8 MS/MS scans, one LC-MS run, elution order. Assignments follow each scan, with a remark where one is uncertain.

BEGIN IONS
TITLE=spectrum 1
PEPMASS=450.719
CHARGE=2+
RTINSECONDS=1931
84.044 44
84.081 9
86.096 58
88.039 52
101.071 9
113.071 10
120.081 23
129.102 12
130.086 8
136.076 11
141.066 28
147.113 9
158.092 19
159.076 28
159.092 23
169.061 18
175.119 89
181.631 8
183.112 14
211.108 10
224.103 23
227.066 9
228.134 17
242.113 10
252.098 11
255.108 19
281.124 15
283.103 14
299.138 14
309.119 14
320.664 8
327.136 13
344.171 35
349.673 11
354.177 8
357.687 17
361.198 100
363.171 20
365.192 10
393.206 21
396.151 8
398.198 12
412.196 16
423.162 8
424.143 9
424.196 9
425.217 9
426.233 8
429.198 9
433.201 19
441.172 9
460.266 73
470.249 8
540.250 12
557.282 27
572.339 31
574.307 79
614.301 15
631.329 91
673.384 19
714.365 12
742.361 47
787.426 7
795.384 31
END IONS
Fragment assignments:
y(1) 175.119
y(2) 361.198
y(3) 460.266
y(4) 574.307
y(5) 631.329
y(6) 714.365
y(6)^2 357.687
y(7)^2 393.206
b(5) 441.172
y(1)-NH3 158.092
y(2)-NH3 344.171
y(4)-NH3 557.282
y(5)-NH3 614.301
b(2)-H2O 169.061
b(3)-H2O 252.098
b(4)-H2O 309.119
b(5)-H2O 423.162
b(5)-NH3 424.143
a(1) 88.039
a(2) 159.076
a(3) 242.113
int(T(-18.01)G-CO) 113.071
int(T(-18.01)G) 141.066
int(T(-18.01)GN) 255.108
int(T(-18.01)GNV) 354.177
immonium W 159.092
Top hit: DAT(-18.01)GNVWR
Conf.: 0.55
Other candidates: D(-18.01)ATGNVWR (0.35)

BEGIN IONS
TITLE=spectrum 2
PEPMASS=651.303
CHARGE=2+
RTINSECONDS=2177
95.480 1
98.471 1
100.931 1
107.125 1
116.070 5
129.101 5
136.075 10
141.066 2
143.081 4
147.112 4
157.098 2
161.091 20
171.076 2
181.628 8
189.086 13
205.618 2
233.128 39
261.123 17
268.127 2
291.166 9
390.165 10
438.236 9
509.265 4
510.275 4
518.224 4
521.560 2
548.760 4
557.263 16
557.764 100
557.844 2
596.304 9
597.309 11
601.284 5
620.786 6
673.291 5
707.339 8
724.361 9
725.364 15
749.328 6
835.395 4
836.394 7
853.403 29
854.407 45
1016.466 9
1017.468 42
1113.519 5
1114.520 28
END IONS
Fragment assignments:
y(1) 147.112
y(3) 291.166
y(4) 438.236
y(6) 596.304
y(7) 724.361
y(8) 853.403
y(9) 1016.466
y(10) 1113.519
y(10)^2 557.263
b(2) 189.086
y(1)-H2O 129.101
y(7)-NH3 707.339
y(8)-H2O 835.395
b(2)-H2O 171.076
b(3)-H2O 268.127
a(2) 161.091
int(PYE) 390.165
int(PYEQ) 518.224
immonium Y 136.075
Top hit: TSPYEQSAFGSK
Conf.: 0.99
Cleavage: one end was not made by the enzyme

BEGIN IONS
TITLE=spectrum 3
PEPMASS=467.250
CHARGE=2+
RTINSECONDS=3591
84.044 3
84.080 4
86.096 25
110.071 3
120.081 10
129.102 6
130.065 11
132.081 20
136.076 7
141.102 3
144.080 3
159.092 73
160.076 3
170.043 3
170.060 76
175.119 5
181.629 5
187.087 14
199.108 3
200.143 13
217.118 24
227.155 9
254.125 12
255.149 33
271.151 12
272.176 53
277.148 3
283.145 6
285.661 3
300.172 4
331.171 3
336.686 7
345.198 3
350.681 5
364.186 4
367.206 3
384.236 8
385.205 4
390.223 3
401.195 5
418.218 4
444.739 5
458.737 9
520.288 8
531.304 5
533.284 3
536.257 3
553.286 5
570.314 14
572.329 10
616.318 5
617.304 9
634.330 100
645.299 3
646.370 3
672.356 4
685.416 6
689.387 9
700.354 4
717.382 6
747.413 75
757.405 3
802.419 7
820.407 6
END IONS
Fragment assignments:
y(2) 217.118
y(3) 364.186
y(4) 520.288
y(5) 634.330
y(6) 747.413
b(2) 300.172
b(4) 570.314
b(4)^2 285.661
b(5) 717.382
y(2)-H2O 199.108
y(5)-H2O 616.318
y(5)-NH3 617.304
b(4)-NH3 553.286
b(4)-NH3^2 277.148
b(5)-NH3 700.354
b(5)-NH3^2 350.681
a(2) 272.176
a(5) 689.387
p-NH3^2 458.737
int(NR) 271.151
int(INR) 384.236
int(NRF) 418.218
int(INRF) 531.304
immonium L/I 86.096
immonium F 120.081
immonium W 159.092
Top hit: WINRFPT
Conf.: 0.99
Cleavage: one end was not made by the enzyme

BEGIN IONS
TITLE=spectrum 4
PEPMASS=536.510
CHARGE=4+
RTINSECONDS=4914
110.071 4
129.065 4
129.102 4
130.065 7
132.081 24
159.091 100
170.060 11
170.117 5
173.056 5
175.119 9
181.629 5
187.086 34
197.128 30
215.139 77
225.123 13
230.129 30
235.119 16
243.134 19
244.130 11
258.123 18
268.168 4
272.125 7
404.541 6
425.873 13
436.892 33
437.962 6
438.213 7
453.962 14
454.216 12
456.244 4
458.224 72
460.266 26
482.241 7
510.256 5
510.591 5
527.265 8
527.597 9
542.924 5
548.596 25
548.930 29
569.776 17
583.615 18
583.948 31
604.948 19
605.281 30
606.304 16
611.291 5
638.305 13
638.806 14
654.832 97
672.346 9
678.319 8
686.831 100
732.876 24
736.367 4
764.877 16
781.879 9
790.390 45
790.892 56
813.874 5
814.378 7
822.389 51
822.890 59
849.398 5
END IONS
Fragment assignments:
y(1) 175.119
y(3) 460.266
y(5) 672.346
y(8)^2 569.776
y(9)^2 638.305
y(9)^3 425.873
y(10)^2 686.831
y(10)^3 458.224
y(11)^2 736.367
y(12)^2 764.877
y(12)^3 510.256
y(13)^2 822.389
y(13)^3 548.596
b(2) 243.134
y(9)-CH4SO^2 606.304
y(10)-CH4SO^2 654.832
y(10)-NH3^2 678.319
y(12)-CH4SO^2 732.876
y(13)-CH4SO^2 790.390
y(13)-NH3^2 813.874
b(2)-H2O 225.123
b(4)-H2O 482.241
a(2) 215.139
int(N(+0.98)G) 173.056
int(VP) 197.128
int(AW-CO) 230.129
int(PH) 235.119
int(AW) 258.123
int(N(+0.98)GV) 272.125
immonium H 110.071
immonium W 159.091
y(12)^3 13C 510.591
y(13)^3 13C 548.930
y(9)^2 13C 638.806
y(13)-CH4SO^2 13C 790.892
y(13)-NH3^2 13C 814.378
y(13)^2 13C 822.890
Top hit: ELAWN(+0.98)GVPHYM(+15.99)RPDVWR
Conf.: 0.90
Protein match: (thale cress) hypothetical protein (At2g30710, A0A178VNP5)

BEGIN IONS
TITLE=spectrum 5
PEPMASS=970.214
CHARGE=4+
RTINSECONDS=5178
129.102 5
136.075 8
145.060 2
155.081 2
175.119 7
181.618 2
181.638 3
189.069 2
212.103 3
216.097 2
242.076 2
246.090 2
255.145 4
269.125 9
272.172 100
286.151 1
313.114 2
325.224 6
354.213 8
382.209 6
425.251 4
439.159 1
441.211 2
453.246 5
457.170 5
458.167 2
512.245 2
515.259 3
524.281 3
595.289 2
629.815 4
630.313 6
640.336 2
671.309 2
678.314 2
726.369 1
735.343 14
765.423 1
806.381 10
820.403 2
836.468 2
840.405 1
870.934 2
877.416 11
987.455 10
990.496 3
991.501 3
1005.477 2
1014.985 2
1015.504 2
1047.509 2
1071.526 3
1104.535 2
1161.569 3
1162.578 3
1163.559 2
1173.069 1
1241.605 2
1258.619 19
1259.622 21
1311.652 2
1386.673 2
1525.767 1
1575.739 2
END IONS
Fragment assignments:
y(1) 175.119
y(2) 272.172
y(4) 515.259
y(5) 678.314
y(6) 735.343
y(7) 806.381
y(8) 877.416
y(9) 990.496
y(10) 1047.509
y(11) 1104.535
y(12) 1161.569
y(13) 1258.619
y(13)^2 629.815
y(15) 1386.673
b(2) 145.060
b(8) 671.309
y(2)-NH3 255.145
y(13)-NH3 1241.605
y(14)-H2O 1311.652
b(3)-H2O 242.076
b(6)-H2O 457.170
b(21)-H2O^2 1005.477
int(PG) 155.081
int(GM) 189.069
int(PGG) 212.103
int(TN) 216.097
int(GMG) 246.090
int(PGGG) 269.125
int(PVK) 325.224
int(PGGGL) 382.209
int(PTNQ) 441.211
int(PGGGLA) 453.246
int(PTNQA) 512.245
immonium Y 136.075
y(13)^2 13C 630.313
y(9) 13C 991.501
y(12) 13C 1162.578
y(13) 13C 1259.622
Top hit: GSN(+0.98)GSAPVKPTNQATLNTSSNLYGMGAPGGGLAAGYQDPR
Conf.: 0.85
Protein match: YTH domain-containing protein ECT2 (ECT2, Q9LJE5)

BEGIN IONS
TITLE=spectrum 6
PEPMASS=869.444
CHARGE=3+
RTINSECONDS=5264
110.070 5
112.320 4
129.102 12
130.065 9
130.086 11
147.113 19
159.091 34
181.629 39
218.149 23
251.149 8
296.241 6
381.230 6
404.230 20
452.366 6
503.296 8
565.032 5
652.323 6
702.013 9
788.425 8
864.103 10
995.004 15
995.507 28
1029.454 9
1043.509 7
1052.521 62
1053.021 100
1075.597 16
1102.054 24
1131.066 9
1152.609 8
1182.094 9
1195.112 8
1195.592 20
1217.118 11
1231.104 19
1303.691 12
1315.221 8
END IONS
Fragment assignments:
y(1) 147.113
y(2) 218.149
y(3) 404.230
y(4) 503.296
y(11)^2 652.323
b(2) 251.149
b(9) 1075.597
b(11) 1303.691
b(17)^2 995.004
b(18)^2 1052.521
b(19)^2 1102.054
b(20)^2 1195.112
y(1)-H2O 129.102
y(1)-NH3 130.086
b(18)-H2O^2 1043.509
immonium H 110.070
immonium W 159.091
b(17)^2 13C 995.507
b(18)^2 13C 1053.021
Top hit: LHTRPLLEDLDRDAEVDDVWAK
Conf.: 0.90
Cleavage: one end was not made by the enzyme

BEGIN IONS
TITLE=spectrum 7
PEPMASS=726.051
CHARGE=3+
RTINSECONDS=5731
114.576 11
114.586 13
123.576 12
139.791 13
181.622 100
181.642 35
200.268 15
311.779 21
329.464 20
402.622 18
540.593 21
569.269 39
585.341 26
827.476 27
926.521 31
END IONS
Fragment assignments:
y(5) 585.341
y(7) 827.476
y(8) 926.521
b(10)^2 569.269
Top hit: PRPVSPEMQDIVELPEIAR
Conf.: 0.60

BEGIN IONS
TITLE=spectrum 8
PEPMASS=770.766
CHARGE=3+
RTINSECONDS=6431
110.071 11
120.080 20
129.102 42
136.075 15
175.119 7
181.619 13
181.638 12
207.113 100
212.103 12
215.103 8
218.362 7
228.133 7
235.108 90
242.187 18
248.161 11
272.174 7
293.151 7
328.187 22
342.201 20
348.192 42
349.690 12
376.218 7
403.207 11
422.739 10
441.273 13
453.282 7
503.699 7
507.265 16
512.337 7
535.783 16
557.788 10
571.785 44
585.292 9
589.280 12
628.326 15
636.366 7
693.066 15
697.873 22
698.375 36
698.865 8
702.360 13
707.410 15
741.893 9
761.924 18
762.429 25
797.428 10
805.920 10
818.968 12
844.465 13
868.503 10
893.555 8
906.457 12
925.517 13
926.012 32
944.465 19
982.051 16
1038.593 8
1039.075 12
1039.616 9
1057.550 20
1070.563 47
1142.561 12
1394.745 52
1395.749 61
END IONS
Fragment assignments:
y(2) 248.161
y(3) 376.218
y(5) 636.366
y(6) 707.410
y(7) 844.465
y(7)^2 422.739
y(9) 1070.563
y(9)^2 535.783
y(12) 1394.745
y(12)^2 697.873
y(13)^2 761.924
y(16)^2 925.517
y(17)^2 982.051
y(18)^2 1038.593
b(2) 235.108
b(3) 348.192
y(1)-H2O 129.102
a(2) 207.113
int(PN) 212.103
int(DV) 215.103
int(NL) 228.133
int(LK) 242.187
int(LDV) 328.187
int(LLD) 342.201
int(LLDV) 441.273
int(LKPN) 453.282
immonium H 110.071
immonium F 120.080
y(12)^2 13C 698.375
y(13)^2 13C 762.429
y(12) 13C 1395.749
Top hit: SFLLDVLKPNLPEHAFLQTK
Conf.: 0.99
Protein match: Clathrin heavy chain 2 (CHC2, Q0WLB5) | Cleavage: one end was not made by the enzyme

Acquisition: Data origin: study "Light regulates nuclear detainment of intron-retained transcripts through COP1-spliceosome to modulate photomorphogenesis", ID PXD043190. Sampled organism(s): Arabidopsis thaliana. The sample: genotype: DCS3 overexpression (HA tag); treatment: immunoprecipitation bait DCS3 (HA tag). Digestion was done with trypsin. Acquisition: HCD on Orbitrap Fusion.